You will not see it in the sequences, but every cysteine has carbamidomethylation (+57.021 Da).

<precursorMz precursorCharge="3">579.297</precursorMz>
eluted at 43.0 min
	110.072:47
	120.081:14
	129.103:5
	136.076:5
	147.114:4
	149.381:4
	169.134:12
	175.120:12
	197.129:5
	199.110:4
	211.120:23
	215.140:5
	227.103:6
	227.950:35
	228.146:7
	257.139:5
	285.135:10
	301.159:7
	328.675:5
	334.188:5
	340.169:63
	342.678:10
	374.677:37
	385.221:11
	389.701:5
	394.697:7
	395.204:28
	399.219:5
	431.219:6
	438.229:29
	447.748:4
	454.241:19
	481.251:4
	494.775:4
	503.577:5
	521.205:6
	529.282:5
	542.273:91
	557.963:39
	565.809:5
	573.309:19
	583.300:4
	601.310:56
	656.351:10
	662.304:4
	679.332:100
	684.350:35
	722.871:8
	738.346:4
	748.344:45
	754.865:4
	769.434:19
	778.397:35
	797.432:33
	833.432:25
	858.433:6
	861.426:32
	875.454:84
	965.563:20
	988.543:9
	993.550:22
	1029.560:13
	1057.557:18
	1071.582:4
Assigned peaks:
175.120 y_1 +R
395.204 y_3 +YG
542.273 y_4 +F
679.332 y_5 +H
340.169 y_5 2+
778.397 y_6 +V
389.701 y_6 2+
875.454 y_7 +P
438.229 y_7 2+
988.543 y_8 +L
494.775 y_8 2+
754.865 y_12 2+
228.146 b_2 +AR
454.241 b_4 +PE
601.310 b_5 +F
301.159 b_5 2+
748.344 b_6 +M[Oxidation]
374.677 b_6 2+
861.426 b_7 +L
431.219 b_7 2+
1057.557 b_9 +PV
529.282 b_9 2+
662.304 y_5-NH3
858.433 y_7-NH3
1071.582 y_9-CH4SO
722.871 y_12-CH4SO 2+
211.120 b_2-NH3
583.300 b_5-H2O
684.350 b_6-CH4SO
797.432 b_7-CH4SO
993.550 b_9-CH4SO
833.432 a_7
1029.560 a_9
557.963 prec-CH4SO 3+
169.134 internal PV-CO
197.129 internal PV
199.110 internal PE-CO
227.103 internal PE
257.139 internal HF-CO
285.135 internal HF
334.188 internal PVH
521.205 internal PEFM[Oxidation]
110.072 imm H
120.081 imm F
136.076 imm Y
Peptide call: ARPEFM[Oxidation]LPVHFYGR [99%]
Calculated mass: 1734.8664 Da
Matched intensity: 85%
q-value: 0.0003
Measured neutral mass: 1734.869 Da

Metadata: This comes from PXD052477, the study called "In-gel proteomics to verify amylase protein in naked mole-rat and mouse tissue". The study's record names Mus musculus and Heterocephalus glaber. Sample details: extract: in-gel tryptic digest. Cleavage enzyme: trypsin. Data were collected with HCD fragmentation on Orbitrap Exploris 480.